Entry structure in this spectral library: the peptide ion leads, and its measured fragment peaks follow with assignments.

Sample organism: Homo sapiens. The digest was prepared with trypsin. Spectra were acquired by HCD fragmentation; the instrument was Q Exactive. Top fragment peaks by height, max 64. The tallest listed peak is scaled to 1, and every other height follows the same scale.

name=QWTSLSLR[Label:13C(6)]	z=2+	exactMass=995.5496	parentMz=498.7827
#Peak m/z | I | Annotation
101.072 | 0.176 | a(1)
104.054 | 0.098 | 
105.024 | 0.093 | 
110.072 | 0.232 | 
112.014 | 0.098 | 
117.103 | 0.098 | 
120.081 | 0.979 | 
129.102 | 0.168 | 
130.065 | 0.620 | 
131.245 | 0.094 | 
132.081 | 0.126 | 
136.076 | 0.320 | 
137.104 | 0.190 | 
137.117 | 0.246 | 
143.118 | 0.192 | 
155.128 | 0.207 | 
157.135 | 0.153 | 
159.093 | 0.129 | imm(W)
169.135 | 0.112 | 
172.118 | 0.132 | 
173.129 | 0.514 | 
175.120 | 0.094 | 
177.103 | 0.428 | 
180.695 | 0.104 | 
181.139 | 0.569 | y(1)
183.150 | 0.328 | 
185.165 | 0.148 | 
185.619 | 0.090 | 
197.128 | 0.114 | 
201.123 | 0.223 | 
211.145 | 0.243 | 
217.156 | 0.098 | 
269.140 | 0.396 | 
270.124 | 0.398 | 
280.106 | 0.112 | 
287.150 | 0.213 | a(2)
294.223 | 0.117 | y(2)
297.134 | 0.200 | b(2)-H2O
298.118 | 0.162 | b(2)-NH3
381.257 | 0.510 | y(3)
388.238 | 0.108 | 
396.760 | 0.405 | 
489.777 | 0.936 | prec-H2O++
494.340 | 0.278 | y(4)
581.371 | 0.724 | y(5)
682.416 | 1.000 | y(6)
695.450 | 0.132 | 
769.413 | 0.111 | 
833.451 | 0.136 | 
871.311 | 0.137 | 
974.591 | 0.155 | 
$$$$
Reliability: confident